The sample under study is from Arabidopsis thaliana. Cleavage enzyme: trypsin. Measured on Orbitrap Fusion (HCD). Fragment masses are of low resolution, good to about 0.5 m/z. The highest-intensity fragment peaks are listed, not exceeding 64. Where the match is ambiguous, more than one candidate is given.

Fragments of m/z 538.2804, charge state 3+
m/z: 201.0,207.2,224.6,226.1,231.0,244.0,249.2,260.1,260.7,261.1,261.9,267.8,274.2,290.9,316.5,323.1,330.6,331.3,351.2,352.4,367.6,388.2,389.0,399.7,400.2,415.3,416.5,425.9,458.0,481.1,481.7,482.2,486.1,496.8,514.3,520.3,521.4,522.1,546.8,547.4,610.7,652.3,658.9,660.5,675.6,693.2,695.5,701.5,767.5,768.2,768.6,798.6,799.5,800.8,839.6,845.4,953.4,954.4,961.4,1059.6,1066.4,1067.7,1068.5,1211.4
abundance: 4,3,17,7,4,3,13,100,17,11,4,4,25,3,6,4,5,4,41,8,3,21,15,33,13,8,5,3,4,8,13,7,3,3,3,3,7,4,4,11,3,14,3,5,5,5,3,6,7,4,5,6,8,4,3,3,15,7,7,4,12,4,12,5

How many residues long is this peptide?
It contains 14 residues.

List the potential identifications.
- RGHPVIDADMFLNK, firm, 99%

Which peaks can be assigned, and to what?
351.2: b3; 274.2: b5 2+; 388.2: b7 2+; 224.6: b4 2+; 953.4: y8; 652.3: y5; 481.7: b9 2+; 1066.4: y9; 547.4: b5; 352.4: b3 iso1; 961.4: b9; 954.4: y8 iso1; 767.5: y6; 521.4: y4; 660.5: b6; 323.1: a3; 546.8: b10 2+

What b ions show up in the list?
b3, b4, b5, b6, b7, b9 and b10.

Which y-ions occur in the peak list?
y4, y5, y6, y8 and y9.